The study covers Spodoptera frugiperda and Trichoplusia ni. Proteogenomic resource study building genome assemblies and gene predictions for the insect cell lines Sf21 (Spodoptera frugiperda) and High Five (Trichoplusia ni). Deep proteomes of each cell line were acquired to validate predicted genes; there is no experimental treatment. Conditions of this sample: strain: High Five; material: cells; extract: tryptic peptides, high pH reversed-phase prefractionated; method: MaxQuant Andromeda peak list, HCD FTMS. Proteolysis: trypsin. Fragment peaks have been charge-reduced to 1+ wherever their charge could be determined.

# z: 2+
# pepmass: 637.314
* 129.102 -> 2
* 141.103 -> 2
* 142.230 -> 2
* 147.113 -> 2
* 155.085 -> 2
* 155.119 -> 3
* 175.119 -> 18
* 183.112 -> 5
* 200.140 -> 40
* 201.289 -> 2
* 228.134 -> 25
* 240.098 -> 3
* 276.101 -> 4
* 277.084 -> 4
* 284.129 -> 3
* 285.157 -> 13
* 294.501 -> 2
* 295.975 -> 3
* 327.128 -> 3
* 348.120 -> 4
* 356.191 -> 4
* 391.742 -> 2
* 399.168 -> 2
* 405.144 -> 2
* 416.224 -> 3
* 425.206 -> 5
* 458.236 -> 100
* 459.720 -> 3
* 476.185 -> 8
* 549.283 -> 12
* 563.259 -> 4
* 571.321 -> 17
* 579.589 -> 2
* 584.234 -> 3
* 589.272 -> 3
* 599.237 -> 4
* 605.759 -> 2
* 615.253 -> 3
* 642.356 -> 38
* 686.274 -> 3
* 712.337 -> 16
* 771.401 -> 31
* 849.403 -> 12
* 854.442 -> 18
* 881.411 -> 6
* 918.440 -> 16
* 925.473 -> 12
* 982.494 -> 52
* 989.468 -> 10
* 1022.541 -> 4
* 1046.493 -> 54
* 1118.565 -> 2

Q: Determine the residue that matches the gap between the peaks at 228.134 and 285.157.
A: Difference 57.023, in line with glycine (G) (residue mass 57.021).

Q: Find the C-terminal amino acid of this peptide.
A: It is arginine (R).

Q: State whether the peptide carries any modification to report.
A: Yes. What should be reported: oxidation on M5.

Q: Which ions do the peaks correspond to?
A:
m/z 175.12: y1
m/z 200.14: a2
m/z 228.13: b2
m/z 276.10: int. GAM[Oxidation]
m/z 277.08: int. M[Oxidation]E
m/z 285.16: b3
m/z 348.12: int. AM[Oxidation]E
m/z 356.19: b4
m/z 405.14: int. GAM[Oxidation]E
m/z 458.24: y4
m/z 459.72: y8²⁺
m/z 571.32: y5
m/z 642.36: y6
m/z 686.27: b7-NH3
m/z 771.40: y7
m/z 854.44: y8-CH4SO
m/z 918.44: y8
m/z 925.47: y9-CH4SO
m/z 982.49: y10-CH4SO
m/z 989.47: y9
m/z 1046.49: y10

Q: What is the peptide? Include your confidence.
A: NLGAM[Oxidation]EAIPADR 0.99